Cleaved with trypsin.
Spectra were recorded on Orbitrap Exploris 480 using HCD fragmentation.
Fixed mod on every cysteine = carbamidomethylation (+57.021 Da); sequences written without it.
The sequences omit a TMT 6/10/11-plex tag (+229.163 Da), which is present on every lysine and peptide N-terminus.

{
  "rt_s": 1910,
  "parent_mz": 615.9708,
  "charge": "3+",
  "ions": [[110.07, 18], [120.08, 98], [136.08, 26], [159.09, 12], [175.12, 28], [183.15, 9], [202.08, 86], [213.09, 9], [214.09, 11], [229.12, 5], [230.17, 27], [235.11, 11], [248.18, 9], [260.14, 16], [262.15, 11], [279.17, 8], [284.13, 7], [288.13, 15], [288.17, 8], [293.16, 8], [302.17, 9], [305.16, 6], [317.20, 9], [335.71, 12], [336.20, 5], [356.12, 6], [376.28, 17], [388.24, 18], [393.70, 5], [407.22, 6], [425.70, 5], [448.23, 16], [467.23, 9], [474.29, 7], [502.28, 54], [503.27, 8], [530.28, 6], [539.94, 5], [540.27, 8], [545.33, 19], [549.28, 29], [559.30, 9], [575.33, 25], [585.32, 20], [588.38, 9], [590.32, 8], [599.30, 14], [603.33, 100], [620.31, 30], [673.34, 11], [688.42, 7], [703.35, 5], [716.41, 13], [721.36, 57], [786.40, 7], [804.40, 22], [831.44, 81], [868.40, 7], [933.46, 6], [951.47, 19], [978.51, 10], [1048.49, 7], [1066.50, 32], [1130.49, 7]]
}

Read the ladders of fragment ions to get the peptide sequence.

The 3+ precursor at m/z 615.9708 corresponds to a neutral mass of 1844.891 Da.

y ladder from the C-terminus, baseline water + proton = 19.018:
y1 175.12: +156.10 = R
y2 262.15: +87.03 = S
y3 448.23: +186.08 = W
y4 549.28: +101.05 = T
y5 620.31: +71.03 = A
y6 721.36: +101.05 = T
y7 868.40: +147.04 = M(+15.99)
y9 1130.49: +262.09 = possibly D + F, or M + M
End of the y ladder to MH+: 715.41 = a gap of unknown composition

b series (read from the N-terminus; start 1.007, a proton):
b1 317.20: +316.19 = S with the terminal +229.16
b2 388.24: +71.04 = A
b3 502.28: +114.04 = N
b4 603.33: +101.05 = T
b5 716.41: +113.08 = L/I
b6 831.44: +115.03 = D
b7 978.51: +147.07 = F

For the matched peptide, SANTIDFM(+15.99)TATWSR, the calculated mass is 1844.893 Da. Note that the steps do not separate L from I.

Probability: 99%
Annotated peaks:
| m/z | ion |
|---|---|
| 120.08 | immonium F |
| 159.09 | immonium W |
| 175.12 | y1 |
| 229.12 | int ID |
| 230.17 | whole tag |
| 260.14 | int TW-CO |
| 262.15 | y2 |
| 288.13 | int TW |
| 317.20 | b1 |
| 388.24 | b2 |
| 425.70 | y7-H2O^2+ |
| 448.23 | y3 |
| 474.29 | a3 |
| 502.28 | b3 |
| 549.28 | y4 |
| 575.33 | a4 |
| 585.32 | b4-H2O |
| 603.33 | b4 |
| 620.31 | y5 |
| 688.42 | a5 |
| 703.35 | y6-H2O |
| 716.41 | b5 |
| 721.36 | y6 |
| 804.40 | y7-CH4SO |
| 831.44 | b6 |
| 868.40 | y7 |
| 951.47 | y8-CH4SO |
| 978.51 | b7 |
| 1066.50 | y9-CH4SO |
| 1130.49 | y9 |